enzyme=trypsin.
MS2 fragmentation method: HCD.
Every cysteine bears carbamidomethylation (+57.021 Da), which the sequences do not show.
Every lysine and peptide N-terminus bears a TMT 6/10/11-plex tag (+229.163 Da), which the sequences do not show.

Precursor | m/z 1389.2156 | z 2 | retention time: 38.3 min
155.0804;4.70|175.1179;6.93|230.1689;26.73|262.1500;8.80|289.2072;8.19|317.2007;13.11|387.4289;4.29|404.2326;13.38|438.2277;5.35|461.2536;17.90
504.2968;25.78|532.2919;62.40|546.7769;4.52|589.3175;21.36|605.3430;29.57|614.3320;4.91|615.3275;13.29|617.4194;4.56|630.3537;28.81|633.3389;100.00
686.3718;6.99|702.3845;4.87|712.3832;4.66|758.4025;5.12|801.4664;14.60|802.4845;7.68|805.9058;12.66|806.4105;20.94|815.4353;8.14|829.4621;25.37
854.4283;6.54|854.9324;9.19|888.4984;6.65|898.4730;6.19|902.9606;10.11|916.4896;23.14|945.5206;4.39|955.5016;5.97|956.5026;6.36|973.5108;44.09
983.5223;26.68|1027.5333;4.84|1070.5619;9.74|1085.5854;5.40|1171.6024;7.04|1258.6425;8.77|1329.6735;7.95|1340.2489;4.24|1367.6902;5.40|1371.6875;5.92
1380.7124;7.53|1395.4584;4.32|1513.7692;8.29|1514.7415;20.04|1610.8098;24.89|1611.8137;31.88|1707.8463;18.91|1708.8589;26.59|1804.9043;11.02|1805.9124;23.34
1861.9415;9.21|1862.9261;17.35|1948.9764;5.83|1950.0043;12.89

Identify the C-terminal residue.
Arginine, R.

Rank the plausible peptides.
SSGATPVSGPPPPSASSTPAGQPTAVSR (very strong)

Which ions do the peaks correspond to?
b5 = 633.3389 | b4 = 532.2919 | b9 = 973.5108 | y17 isotope = 1611.8137 | a5 = 605.3430 | y6 = 630.3537 | intact tag = 230.1689 | y10 = 983.5223 | y18 isotope = 1708.8589 | a4 = 504.2968 | b7 = 829.4621 | y17 = 1610.8098 | y19 isotope = 1805.9124 | b8 = 916.4896 | y17++ isotope = 806.4105 | y18 = 1707.8463 | b3 = 461.2536 | a7 = 801.4664 | b2 = 404.2326 | b5-H2O = 615.3275 | b1 = 317.2007 | y17++ = 805.9058 | y19 = 1804.9043 | y19++ = 902.9606 | b10 = 1070.5619 | y20 = 1861.9415 | y18++ isotope = 854.9324 | y2 = 262.1500 | y13 = 1258.6425 | y16 = 1513.7692 | a1 = 289.2072 | y8 = 815.4353 | y14 = 1329.6735 | precursor-NH3++ = 1380.7124 | y12 = 1171.6024 | y1 = 175.1179 | a8 = 888.4984 | y18++ = 854.4283 | b9-H2O isotope = 956.5026 | b8-H2O = 898.4730 | b9-H2O = 955.5016 | y21 = 1948.9764 | y7 = 758.4025 | internal-GP = 155.0804 | b6-H2O = 712.3832 | a9 = 945.5206

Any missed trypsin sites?
No.